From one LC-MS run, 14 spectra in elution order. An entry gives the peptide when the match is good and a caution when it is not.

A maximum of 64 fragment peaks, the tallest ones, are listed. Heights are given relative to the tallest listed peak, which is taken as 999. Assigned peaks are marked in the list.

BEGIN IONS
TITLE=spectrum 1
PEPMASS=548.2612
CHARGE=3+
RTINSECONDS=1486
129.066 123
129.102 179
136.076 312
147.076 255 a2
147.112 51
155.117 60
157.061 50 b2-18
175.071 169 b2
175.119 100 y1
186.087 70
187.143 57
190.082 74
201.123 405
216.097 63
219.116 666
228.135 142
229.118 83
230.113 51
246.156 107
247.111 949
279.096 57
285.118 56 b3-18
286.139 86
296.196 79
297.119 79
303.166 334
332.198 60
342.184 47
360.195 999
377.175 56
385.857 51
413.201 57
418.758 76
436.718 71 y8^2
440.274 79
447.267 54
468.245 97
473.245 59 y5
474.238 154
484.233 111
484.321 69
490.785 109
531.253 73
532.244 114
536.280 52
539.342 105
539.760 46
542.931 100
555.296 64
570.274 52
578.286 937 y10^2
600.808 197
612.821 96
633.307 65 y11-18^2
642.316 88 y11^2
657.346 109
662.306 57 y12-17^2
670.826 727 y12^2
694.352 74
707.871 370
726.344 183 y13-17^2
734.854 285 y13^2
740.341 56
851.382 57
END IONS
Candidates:
- SSQGQPWRDQGPGSR (prob. 0.99)
From protein: Constitutive coactivator of peroxisome proliferator-activated receptor gamma (FAM120B, Q96EK7) | Taxon: Homo sapiens

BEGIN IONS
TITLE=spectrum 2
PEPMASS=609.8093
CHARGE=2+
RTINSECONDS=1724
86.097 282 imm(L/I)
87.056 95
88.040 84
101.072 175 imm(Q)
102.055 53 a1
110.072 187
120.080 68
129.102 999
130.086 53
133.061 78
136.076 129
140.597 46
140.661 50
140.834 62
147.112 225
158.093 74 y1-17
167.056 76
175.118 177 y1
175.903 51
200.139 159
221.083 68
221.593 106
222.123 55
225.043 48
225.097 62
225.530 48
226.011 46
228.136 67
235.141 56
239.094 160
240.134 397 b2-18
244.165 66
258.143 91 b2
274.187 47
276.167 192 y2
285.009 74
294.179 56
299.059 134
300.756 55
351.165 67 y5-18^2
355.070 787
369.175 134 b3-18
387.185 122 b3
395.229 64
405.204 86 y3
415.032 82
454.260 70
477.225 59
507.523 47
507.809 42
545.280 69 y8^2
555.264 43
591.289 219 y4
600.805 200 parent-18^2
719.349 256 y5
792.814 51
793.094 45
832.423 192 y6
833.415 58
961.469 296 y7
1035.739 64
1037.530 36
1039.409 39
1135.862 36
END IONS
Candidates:
- EKEIQWETR (prob. 0.99)
From protein: Oxysterol-binding protein-related protein 9 (OSBPL9, Q96SU4) | Taxon: Homo sapiens

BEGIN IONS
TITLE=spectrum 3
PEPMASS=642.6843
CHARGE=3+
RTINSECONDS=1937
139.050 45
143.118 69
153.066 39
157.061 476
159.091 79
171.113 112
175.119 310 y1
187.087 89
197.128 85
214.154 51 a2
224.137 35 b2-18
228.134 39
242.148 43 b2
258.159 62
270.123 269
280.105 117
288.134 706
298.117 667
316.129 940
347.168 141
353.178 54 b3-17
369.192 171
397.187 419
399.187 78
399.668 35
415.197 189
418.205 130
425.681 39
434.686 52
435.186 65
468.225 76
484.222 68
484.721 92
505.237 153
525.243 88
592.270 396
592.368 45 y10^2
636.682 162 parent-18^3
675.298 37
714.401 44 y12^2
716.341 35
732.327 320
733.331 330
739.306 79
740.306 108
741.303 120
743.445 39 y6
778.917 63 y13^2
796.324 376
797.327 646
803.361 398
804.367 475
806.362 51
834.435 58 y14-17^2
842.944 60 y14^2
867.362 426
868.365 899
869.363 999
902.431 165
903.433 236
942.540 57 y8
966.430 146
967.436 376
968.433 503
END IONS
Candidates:
- QLQEEDLKAQAQLQKR (prob. 0.90)
From protein: Coiled-coil domain-containing protein 50 (CCDC50, Q8IVM0) | Taxon: Homo sapiens

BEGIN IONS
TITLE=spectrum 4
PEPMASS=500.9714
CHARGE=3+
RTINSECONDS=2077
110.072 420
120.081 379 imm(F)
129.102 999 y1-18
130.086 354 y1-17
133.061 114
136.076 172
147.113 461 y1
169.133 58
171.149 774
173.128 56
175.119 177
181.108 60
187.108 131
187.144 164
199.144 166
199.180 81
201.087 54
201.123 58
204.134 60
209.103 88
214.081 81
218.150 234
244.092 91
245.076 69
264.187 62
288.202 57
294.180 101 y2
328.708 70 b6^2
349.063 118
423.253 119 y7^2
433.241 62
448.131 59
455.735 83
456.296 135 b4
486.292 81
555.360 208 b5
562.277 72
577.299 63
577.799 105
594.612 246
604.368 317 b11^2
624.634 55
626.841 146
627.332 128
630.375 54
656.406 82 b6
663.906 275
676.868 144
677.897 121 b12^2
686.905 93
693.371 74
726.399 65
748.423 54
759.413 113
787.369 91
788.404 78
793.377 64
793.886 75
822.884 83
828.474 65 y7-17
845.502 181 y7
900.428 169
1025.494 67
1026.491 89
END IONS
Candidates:
- LRSVVTPARVQFK (prob. 0.90)
From protein: Acyl-protein thioesterase 2 (LYPLA2, O95372) | Taxon: Homo sapiens

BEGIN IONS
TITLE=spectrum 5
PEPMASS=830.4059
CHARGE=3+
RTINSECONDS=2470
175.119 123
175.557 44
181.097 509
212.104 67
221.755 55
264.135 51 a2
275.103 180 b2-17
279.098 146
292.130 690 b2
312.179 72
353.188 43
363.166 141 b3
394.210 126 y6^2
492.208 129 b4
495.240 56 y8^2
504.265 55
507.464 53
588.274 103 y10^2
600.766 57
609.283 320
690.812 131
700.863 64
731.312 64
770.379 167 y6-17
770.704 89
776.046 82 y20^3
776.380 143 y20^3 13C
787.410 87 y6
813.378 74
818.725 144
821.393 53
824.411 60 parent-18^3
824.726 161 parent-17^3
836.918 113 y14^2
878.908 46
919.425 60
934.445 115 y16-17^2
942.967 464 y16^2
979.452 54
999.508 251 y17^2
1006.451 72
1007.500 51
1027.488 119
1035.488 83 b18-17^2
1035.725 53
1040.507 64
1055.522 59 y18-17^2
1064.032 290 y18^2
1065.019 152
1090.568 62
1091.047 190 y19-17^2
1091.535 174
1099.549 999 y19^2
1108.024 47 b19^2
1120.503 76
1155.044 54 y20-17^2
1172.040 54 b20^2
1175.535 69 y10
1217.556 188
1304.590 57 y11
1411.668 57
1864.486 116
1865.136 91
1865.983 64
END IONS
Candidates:
- YQAEIPDRLVEGESDNRNQQK (prob. 0.99)
From protein: Metastasis-associated protein MTA2 (MTA2, O94776) | Taxon: Homo sapiens

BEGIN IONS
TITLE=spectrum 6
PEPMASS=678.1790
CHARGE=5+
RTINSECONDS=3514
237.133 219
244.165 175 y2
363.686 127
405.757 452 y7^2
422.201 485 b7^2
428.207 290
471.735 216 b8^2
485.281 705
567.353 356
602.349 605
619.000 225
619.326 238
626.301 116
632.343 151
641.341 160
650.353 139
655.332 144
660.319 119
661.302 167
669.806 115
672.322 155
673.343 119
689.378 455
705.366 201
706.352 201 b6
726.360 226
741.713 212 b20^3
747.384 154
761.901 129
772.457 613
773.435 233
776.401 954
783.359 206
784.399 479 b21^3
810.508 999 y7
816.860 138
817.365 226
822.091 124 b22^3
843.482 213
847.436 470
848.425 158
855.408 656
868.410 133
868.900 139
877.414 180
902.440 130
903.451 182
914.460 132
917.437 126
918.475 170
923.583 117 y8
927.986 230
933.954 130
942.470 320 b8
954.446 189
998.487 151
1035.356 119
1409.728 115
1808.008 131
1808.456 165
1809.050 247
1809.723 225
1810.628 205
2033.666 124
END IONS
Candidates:
- KGYEEVHVPALKPKPFGSEEQLLPVEKLPK (prob. 0.90)
From protein: U5 small nuclear ribonucleoprotein 200 kDa helicase (SNRNP200, O75643) | Taxon: Homo sapiens

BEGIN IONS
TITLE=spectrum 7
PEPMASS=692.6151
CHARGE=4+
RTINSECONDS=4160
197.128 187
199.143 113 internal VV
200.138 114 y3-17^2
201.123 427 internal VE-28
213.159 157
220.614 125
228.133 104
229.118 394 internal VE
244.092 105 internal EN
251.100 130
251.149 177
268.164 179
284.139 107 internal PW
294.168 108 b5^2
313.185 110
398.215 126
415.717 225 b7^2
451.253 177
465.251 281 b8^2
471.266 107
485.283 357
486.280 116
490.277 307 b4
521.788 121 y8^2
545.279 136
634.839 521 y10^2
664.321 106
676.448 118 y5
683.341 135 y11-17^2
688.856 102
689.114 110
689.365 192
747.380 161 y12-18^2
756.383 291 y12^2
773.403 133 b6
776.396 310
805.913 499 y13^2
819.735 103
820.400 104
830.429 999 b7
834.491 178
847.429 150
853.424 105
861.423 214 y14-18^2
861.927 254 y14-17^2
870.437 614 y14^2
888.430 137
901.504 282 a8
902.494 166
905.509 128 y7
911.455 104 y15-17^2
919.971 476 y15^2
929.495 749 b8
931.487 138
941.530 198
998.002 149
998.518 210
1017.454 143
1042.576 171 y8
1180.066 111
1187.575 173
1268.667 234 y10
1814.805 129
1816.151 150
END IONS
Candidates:
- GRLYPWGVVEVENPEHNDFLKLR (prob. 0.99)
From protein: Septin-2 (SEPTIN2, Q15019) | Taxon: Homo sapiens

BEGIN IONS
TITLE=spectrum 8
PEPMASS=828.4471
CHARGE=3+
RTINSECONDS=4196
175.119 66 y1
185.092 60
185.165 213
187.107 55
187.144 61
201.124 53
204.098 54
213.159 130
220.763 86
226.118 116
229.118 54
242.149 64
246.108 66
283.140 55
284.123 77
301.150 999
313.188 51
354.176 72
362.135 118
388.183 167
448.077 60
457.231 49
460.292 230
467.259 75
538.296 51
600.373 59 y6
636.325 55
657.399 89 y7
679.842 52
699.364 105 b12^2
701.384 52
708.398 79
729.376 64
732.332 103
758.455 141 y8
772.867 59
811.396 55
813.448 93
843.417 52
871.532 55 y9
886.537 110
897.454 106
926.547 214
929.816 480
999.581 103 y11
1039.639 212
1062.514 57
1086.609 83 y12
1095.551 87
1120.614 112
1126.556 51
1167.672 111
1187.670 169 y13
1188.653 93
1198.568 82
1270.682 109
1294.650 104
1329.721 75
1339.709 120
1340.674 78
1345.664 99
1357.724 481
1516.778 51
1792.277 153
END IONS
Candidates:
- LRGKEDPWNSITSGALTGAVLAAR (prob. 0.90)
From protein: Mitochondrial import inner membrane translocase subunit Tim17-B (TIMM17B, O60830) | Taxon: Homo sapiens

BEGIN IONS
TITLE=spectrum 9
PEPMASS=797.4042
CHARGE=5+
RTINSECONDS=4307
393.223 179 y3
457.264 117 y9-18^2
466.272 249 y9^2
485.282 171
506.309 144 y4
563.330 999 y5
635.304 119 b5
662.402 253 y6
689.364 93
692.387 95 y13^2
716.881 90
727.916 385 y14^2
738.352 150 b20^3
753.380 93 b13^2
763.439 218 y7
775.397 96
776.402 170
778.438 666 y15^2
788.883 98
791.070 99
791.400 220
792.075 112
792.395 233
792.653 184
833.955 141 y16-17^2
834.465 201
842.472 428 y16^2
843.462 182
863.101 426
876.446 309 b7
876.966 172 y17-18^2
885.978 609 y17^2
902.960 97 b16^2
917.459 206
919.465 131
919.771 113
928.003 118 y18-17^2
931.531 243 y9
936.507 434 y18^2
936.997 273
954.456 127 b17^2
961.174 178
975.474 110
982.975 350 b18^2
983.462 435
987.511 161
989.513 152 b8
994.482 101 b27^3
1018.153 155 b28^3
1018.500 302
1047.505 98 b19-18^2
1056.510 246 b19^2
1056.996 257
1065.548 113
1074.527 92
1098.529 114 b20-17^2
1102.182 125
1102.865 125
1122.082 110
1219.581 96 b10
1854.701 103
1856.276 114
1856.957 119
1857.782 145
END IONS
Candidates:
- LYKDDQLLDDGKTLGECGFTSQTARPQAPATVGLAFR (prob. 0.99)
From protein: Elongin-B (ELOB, Q15370) | Taxon: Homo sapiens

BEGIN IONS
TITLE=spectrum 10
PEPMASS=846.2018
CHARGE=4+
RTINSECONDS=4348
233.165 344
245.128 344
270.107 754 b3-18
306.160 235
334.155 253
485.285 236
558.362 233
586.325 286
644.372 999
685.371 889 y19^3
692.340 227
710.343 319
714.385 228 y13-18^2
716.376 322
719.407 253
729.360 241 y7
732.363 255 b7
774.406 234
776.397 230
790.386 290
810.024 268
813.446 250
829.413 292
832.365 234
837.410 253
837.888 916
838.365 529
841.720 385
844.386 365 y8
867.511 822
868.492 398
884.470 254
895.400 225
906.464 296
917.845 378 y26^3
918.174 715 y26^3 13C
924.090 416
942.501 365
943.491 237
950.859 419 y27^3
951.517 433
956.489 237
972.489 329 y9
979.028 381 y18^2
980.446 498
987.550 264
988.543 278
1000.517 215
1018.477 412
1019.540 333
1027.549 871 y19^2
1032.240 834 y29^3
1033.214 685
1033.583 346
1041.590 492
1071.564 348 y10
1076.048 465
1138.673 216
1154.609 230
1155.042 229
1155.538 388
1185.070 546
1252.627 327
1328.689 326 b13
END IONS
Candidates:
- GTEPFVTGVRGQVPPLVTTNFLVKDQGNASPR (prob. 0.90)
From protein: Protein transport protein Sec24C (SEC24C, P53992) | Taxon: Homo sapiens

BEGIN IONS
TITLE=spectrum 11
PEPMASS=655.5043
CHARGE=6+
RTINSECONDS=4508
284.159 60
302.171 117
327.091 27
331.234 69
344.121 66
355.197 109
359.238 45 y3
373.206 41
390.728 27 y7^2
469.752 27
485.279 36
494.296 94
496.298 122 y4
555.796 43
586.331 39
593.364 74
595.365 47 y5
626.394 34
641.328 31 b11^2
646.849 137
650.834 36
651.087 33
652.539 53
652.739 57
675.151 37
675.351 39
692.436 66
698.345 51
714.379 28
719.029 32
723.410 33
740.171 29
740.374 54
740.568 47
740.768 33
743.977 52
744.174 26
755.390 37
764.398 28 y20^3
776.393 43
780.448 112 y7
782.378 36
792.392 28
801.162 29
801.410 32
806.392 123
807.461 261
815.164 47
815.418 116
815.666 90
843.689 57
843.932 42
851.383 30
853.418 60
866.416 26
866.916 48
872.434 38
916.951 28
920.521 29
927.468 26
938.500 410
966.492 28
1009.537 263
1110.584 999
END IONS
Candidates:
- TLNNDLGPNWRDKLEYFEERPFAAASIGQVHLAR (prob. 0.60)
Further peaks fit a co-eluting peptide: TVTAMDVVYALK (2+, m/z 655.85): 302.171 (b3); 331.234 (y3); 373.206 (b4); 494.296 (y4); 593.364 (y5); 692.436 (y6); 807.461 (y7); 938.500 (y8); 1009.537 (y9); 1110.584 (y10)

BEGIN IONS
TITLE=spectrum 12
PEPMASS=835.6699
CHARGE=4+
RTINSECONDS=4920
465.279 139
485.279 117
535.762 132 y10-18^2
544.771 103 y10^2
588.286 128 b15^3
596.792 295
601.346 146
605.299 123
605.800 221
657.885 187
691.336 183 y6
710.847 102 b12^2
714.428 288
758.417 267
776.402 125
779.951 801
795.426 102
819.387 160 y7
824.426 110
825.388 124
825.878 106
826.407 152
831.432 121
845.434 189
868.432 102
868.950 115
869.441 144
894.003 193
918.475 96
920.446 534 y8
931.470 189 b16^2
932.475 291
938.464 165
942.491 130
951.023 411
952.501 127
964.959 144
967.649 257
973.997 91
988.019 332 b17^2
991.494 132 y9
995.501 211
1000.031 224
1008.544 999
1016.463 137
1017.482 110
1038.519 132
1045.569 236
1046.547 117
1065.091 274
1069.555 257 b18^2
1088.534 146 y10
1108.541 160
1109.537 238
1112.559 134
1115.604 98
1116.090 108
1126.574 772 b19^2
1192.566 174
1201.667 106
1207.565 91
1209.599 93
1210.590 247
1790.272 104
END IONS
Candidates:
- TGLEDPERYLFVDRAVIYNPATQADWTAK (prob. 0.90)
From protein: Myosin-10 (MYH10, P35580) | Taxon: Homo sapiens

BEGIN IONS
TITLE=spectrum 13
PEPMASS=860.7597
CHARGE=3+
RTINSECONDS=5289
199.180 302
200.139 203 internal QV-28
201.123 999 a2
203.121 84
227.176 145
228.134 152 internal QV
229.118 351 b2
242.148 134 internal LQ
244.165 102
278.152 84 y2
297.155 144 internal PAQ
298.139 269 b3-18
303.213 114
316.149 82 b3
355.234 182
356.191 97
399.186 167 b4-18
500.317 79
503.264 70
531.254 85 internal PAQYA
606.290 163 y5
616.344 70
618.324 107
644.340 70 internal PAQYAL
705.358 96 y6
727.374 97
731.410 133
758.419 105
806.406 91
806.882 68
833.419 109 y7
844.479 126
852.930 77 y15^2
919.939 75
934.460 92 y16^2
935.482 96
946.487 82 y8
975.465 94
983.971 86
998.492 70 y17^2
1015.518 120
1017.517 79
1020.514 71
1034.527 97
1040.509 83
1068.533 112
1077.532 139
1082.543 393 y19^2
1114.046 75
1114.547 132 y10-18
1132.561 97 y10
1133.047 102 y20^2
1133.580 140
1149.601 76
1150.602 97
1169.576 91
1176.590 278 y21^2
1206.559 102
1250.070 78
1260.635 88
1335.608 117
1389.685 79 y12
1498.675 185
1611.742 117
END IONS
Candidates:
- DLSTPAQYALMEKDALQVAQEMK (prob. 0.99)
From protein: Ras-related protein Rab-34 (RAB34, Q9BZG1) | Taxon: Homo sapiens
Further peaks fit a co-eluting peptide: LLQFIQNIIYEEGFDGSNPQKK (3+, m/z 861.11): 227.176 (b2); 355.234 (b3); 500.317 (y4); 1020.514 (y9); 1077.532 (y10); 1335.608 (y12); 1498.675 (y13)

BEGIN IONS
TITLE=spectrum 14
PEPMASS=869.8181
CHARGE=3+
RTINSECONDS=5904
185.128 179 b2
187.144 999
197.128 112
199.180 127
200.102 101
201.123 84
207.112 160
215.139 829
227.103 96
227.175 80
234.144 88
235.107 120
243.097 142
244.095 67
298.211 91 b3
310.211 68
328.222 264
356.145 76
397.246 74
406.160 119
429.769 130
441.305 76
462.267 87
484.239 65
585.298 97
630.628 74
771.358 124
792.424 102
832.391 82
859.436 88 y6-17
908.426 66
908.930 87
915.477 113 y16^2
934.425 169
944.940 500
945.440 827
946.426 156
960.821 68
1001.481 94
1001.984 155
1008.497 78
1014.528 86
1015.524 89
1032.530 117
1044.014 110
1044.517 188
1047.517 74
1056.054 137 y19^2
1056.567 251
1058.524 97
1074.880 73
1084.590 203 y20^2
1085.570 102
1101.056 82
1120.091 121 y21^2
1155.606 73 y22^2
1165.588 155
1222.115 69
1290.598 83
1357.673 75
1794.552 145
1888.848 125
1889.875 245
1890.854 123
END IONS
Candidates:
- ALLAAGPALIANGDELVAAVWPYRR (prob. 0.90)
From protein: Endoplasmic reticulum transmembrane helix translocase (ATP13A1, Q9HD20) | Taxon: Homo sapiens
Further peaks fit a co-eluting peptide: TLLSFAQGDVITLLIPEEKDGWLYGEHDVSK (4+, m/z 869.20): 215.139 (b2); 234.144 (y2); 328.222 (b3); 585.298 (y5); 771.358 (y7); 1032.530 (b10); 1290.598 (y11); 1888.848 (y16)

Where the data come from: Sample source (organism): Homo sapiens. Conditions of this sample: strain: HEK293; material: cell lysate; extract: GFP-Trap affinity pull-down. The digesting enzyme was trypsin. Spectra from Q Exactive HF-X, fragmentation method HCD.